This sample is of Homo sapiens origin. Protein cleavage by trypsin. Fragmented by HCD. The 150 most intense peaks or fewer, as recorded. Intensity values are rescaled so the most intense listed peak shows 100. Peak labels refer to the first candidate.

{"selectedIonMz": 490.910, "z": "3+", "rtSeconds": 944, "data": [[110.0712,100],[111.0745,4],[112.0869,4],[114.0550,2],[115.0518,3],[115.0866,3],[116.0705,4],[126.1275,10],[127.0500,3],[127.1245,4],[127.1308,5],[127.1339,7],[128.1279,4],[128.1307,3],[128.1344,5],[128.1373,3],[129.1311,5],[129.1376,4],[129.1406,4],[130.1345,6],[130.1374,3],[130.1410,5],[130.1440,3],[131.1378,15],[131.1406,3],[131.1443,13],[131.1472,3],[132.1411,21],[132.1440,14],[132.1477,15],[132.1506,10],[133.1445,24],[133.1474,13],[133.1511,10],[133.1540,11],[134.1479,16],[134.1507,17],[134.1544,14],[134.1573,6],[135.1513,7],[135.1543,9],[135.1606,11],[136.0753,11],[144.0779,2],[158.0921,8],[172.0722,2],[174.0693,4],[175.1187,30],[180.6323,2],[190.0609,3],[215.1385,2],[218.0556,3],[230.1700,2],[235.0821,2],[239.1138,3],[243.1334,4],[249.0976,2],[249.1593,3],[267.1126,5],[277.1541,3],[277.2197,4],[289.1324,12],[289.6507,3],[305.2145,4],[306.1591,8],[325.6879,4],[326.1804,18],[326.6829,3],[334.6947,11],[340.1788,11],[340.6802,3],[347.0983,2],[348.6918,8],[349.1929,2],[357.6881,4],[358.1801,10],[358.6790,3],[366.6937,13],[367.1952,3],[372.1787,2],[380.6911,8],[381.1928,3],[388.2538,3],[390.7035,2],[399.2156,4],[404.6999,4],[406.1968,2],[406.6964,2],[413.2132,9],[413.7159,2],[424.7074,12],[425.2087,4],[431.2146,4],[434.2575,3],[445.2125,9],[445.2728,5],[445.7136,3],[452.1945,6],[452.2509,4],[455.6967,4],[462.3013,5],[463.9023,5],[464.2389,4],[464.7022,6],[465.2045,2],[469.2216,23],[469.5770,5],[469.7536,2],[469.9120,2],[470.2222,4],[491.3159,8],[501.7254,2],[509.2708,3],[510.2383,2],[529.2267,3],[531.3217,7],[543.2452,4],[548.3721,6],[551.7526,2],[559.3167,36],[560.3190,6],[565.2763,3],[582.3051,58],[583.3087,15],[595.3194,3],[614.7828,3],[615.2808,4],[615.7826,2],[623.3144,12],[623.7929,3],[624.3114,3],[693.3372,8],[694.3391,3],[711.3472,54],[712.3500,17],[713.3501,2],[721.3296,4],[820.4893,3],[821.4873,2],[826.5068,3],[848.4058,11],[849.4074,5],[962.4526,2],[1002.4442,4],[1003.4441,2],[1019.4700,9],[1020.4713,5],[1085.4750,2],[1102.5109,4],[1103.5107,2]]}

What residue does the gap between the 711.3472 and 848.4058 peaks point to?
The match is histidine (H): gap 137.0586, residue mass 137.0589.

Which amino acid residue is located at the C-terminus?
That is arginine (R).

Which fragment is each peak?
110.0712: imm(H) | 111.0745: imm(H) iso1 | 112.0869: imm(R-NH3) | 126.1275: tag reporter | 127.1245: tag reporter | 127.1308: tag reporter | 127.1339: tag reporter | 128.1279: tag reporter | 128.1307: tag reporter | 128.1344: tag reporter | 128.1373: tag reporter | 129.1311: tag reporter | 129.1376: tag reporter | 129.1406: tag reporter | 130.1345: tag reporter | 130.1374: tag reporter | 130.1410: tag reporter | 130.1440: tag reporter | 131.1378: tag reporter | 131.1406: tag reporter | 131.1443: tag reporter | 131.1472: tag reporter | 132.1411: tag reporter | 132.1440: tag reporter | 132.1477: tag reporter | 132.1506: tag reporter | 133.1445: tag reporter | 133.1474: tag reporter | 133.1511: tag reporter | 133.1540: tag reporter | 134.1479: tag reporter | 134.1507: tag reporter | 134.1544: tag reporter | 134.1573: tag reporter | 135.1513: tag reporter | 135.1543: tag reporter | 135.1606: tag reporter | 136.0753: imm(Y) | 144.0779: GN-CO internal | 158.0921: y1-NH3 | 172.0722: GN internal | 175.1187: y1 | 215.1385: EL-CO internal | 243.1334: EL internal | 249.1593: LY-CO internal | 277.1541: LY internal | 289.1324: y2-NH3 | 305.2145: whole tag | 306.1591: y2 | 372.1787: b4-NH3++ | 380.6911: b4++ | 381.1928: b4++ iso1 | 406.1968: ELY internal | 424.7074: y6++ | 425.2087: y6++ iso1 | 445.2125: b5++ | 445.2728: b2-CH4SO | 445.7136: b5++ iso1 | 452.1945: y3-NH3 | 452.2509: b1 | 469.2216: y3 | 469.5770: precursor-CH4SO+++ | 469.9120: precursor-CH4SO+++ iso1 | 501.7254: y8-NH3++ | 509.2708: b2 | 510.2383: y8++ | 559.3167: b3-CH4SO | 560.3190: b3-CH4SO iso1 | 565.2763: y4-NH3 | 582.3051: y4 | 583.3087: y4 iso1 | 595.3194: a3 | 623.3144: b3 | 693.3372: y5-H2O | 694.3391: y5-H2O iso1 | 711.3472: y5 | 712.3500: y5 iso1 | 713.3501: y5 iso2 | 848.4058: y6 | 849.4074: y6 iso1 | 962.4526: y7 | 1002.4442: y8-NH3 | 1003.4441: y8-NH3 iso1 | 1019.4700: y8 | 1020.4713: y8 iso1

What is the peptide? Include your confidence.
[+304.2071]-M[+15.9949]GNHELYMR [99%]

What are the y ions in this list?
y1, y2, y3, y4, y5, y6, y7 and y8.